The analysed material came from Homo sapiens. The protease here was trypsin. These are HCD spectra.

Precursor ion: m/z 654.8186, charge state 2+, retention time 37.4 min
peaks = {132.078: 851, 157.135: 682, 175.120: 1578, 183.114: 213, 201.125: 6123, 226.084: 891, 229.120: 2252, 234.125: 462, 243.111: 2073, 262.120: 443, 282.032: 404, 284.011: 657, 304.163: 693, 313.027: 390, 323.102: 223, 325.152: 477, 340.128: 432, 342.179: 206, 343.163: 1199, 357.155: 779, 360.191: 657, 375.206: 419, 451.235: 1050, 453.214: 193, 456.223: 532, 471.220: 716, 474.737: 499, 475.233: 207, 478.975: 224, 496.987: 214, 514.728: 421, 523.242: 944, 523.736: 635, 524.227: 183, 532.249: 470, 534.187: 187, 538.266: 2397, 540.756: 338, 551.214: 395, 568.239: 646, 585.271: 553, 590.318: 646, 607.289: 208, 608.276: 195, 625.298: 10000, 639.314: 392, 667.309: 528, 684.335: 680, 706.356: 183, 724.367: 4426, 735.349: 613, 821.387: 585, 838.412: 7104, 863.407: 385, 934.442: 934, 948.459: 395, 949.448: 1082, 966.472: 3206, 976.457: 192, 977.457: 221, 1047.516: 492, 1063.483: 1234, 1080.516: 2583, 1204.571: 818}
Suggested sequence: DLNQNVSSFQ(+0.98)R
Confidence in the match: firm
Mods: deamidation on Q10 | Calculated monoisotopic mass: 1307.6106 Da | Organism: Homo sapiens | Measured neutral mass: 1307.623 Da | Order not fixed by the main ion series: D1-L2
Identified fragments: {"175.120": "y1 +R", "304.163": "y2 +Q(+0.98)", "451.235": "y3 +F", "538.266": "y4 +S", "625.298": "y5 +S", "724.367": "y6 +V", "838.412": "y7 +N", "966.472": "y8 +Q", "1080.516": "y9 +N", "540.756": "y9++", "229.120": "b2 +DL", "343.163": "b3 +N", "471.220": "b4 +Q", "585.271": "b5 +N", "684.335": "b6 +V", "607.289": "y5-H2O", "608.276": "y5-NH3", "706.356": "y6-H2O", "821.387": "y7-NH3", "948.459": "y8-H2O", "949.448": "y8-NH3", "474.737": "y8-H2O++", "1063.483": "y9-NH3", "532.249": "y9-NH3++", "325.152": "b3-H2O", "453.214": "b4-H2O", "568.239": "b5-NH3", "667.309": "b6-NH3", "201.125": "a2", "243.111": "internal-NQ", "342.179": "internal-QNV", "357.155": "internal-NQN", "456.223": "internal-NQNV"}